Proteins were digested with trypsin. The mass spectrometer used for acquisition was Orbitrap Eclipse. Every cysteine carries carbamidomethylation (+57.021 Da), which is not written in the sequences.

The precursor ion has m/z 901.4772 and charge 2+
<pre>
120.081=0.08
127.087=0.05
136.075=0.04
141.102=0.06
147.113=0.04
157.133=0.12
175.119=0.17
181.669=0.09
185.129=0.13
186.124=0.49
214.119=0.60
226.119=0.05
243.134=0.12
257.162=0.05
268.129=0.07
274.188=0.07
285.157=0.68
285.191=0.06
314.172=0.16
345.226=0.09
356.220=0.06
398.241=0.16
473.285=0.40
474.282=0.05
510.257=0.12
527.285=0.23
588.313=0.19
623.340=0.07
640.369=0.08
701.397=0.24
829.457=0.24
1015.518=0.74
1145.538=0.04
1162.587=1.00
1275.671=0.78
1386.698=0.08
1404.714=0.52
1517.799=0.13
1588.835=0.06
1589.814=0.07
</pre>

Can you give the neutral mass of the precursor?
The m/z less the proton mass (1.00728), all multiplied by 2, is 1800.940 Da.

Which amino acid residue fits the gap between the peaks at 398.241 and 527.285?
The gap comes to 129.044. The residue that fits is glutamate (E), residue mass 129.043.

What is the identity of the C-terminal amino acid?
Residue: arginine (R).

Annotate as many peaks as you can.
175.119 = y1 +R, 274.188 = y2 +V, 345.226 = y3 +A, 473.285 = y4 +Q, 588.313 = y5 +D, 701.397 = y6 +L, 829.457 = y7 +Q, 1015.518 = y9 +DA, 1162.587 = y10 +F, 1275.671 = y11 +L, 1404.714 = y12 +E, 1517.799 = y13 +L, 1588.835 = y14 +A, 214.119 = b2 +NV, 285.157 = b3 +A, 398.241 = b4 +L, 527.285 = b5 +E, 640.369 = b6 +L, 1386.698 = y12-18, 268.129 = b3-17, 510.257 = b5-17, 623.340 = b6-17, 186.124 = a2, 257.162 = a3, 157.133 = int AL-28, 185.129 = int AL, 243.134 = int LE, 314.172 = int ALE, 356.220 = int LEL, 120.081 = immonium F

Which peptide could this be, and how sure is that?
* NVALELFDAQLDQAVR | 99%

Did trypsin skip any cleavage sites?
No site was missed.

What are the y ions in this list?
y1, y2, y3, y4, y5, y6, y7, y9, y10, y11, y12, y13 and y14.

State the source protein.
N-acetylmuramoyl-L-alanine amidase CwlM (cwlM, L7N653), residues 46 to 61.

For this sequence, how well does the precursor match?
The deviation from the calculated m/z of 901.4758 is +1.6 ppm.